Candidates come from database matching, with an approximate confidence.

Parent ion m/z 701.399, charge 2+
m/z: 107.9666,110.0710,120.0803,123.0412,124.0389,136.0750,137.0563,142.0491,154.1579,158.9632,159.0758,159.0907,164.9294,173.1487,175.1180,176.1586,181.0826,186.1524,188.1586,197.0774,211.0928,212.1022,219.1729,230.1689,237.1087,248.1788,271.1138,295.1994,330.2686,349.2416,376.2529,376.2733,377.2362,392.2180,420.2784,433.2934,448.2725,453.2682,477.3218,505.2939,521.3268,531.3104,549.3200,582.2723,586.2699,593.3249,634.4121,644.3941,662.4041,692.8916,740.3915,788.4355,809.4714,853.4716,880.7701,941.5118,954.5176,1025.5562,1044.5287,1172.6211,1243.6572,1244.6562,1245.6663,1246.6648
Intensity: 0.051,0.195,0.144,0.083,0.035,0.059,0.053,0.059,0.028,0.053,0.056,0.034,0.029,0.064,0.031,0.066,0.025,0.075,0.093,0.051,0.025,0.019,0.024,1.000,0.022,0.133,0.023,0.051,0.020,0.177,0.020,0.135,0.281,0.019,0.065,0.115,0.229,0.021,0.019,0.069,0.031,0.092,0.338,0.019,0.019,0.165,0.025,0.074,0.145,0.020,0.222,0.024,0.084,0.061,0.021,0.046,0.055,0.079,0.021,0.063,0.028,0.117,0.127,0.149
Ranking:
1) [TMT6plex]-FATIFC[Carbamidomethyl]GK[TMT6plex]	0.99
Modifications: a TMT 6/10/11-plex tag on the N-terminus, carbamidomethylation on C6 and a TMT 6/10/11-plex tag on K8
Chemical formula: C60[13C]8H106N12[15N]2O15S
Backbone bonds with an ion: 7 of 7
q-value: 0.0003
From protein: snRNA-activating protein complex subunit 1 (Snapc1, Q8K0S9)
Location: 57-64
Organism: Mus musculus
Order not fixed by the main ion series: none
Ions assigned: 120.08: immonium F, 230.17: intact tag, 349.24: a1, 376.27: y1, 377.24: b1, 420.28: a2, 433.29: y2, 448.27: b2, 521.33: a3, 531.31: b3-H2O, 549.32: b3, 593.32: y3, 634.41: a4, 644.39: b4-H2O, 662.40: b4, 740.39: y4, 809.47: b5, 853.47: y5, 954.52: y6, 1025.56: y7

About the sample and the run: The biological source of the sample is Mus musculus. The sample was digested using trypsin. The fragmentation method was HCD, and the measurements were made on Q Exactive Plus.